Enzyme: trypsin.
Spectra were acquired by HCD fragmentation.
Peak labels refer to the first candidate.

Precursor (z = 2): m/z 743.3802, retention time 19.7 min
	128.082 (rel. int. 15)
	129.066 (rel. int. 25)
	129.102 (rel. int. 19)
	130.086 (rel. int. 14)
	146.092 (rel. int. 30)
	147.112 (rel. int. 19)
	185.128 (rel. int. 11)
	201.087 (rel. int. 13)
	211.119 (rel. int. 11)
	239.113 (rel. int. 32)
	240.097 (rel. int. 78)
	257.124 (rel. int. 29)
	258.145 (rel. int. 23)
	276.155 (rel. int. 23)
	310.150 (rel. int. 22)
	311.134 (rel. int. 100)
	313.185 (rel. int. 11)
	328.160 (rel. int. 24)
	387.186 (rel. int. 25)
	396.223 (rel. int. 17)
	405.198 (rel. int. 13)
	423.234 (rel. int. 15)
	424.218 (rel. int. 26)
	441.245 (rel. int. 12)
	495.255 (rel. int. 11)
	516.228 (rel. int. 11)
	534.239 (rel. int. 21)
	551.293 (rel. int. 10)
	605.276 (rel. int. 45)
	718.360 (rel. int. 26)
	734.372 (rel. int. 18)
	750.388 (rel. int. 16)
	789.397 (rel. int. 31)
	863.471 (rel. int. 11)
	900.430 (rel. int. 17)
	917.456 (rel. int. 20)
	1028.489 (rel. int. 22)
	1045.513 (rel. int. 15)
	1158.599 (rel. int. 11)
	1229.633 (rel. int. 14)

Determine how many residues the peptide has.
Its length is 13 residues.

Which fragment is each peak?
147.112 is y1 +K | 276.155 is y2 +E | 405.198 is y3 +E | 534.239 is y4 +E | 605.276 is y5 +A | 718.360 is y6 +L | 789.397 is y7 +A | 917.456 is y8 +Q | 1045.513 is y9 +Q | 1158.599 is y10 +L | 1229.633 is y11 +A | 257.124 is b2 +QQ | 328.160 is b3 +A | 441.245 is b4 +L | 129.102 is y1-H2O | 130.086 is y1-NH3 | 258.145 is y2-H2O | 387.186 is y3-H2O | 516.228 is y4-H2O | 900.430 is y8-NH3 | 1028.489 is y9-NH3 | 239.113 is b2-H2O | 240.097 is b2-NH3 | 310.150 is b3-H2O | 311.134 is b3-NH3 | 423.234 is b4-H2O | 424.218 is b4-NH3 | 551.293 is b5-H2O | 750.388 is b7-H2O | 863.471 is b8-H2O | 734.372 is precursor-H2O^2+ | 185.128 is int. AL | 201.087 is int. AE | 313.185 is int. QAL

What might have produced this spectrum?
#1 QQALQQALAEEEK: 99%

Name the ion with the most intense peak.
The peak at m/z 311.134 is the ion b3-NH3, which here means the first 3 residues (QQA), charge 1+ after loss of ammonia.

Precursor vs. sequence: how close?
Error -0.8 ppm vs. calculated m/z 743.3808.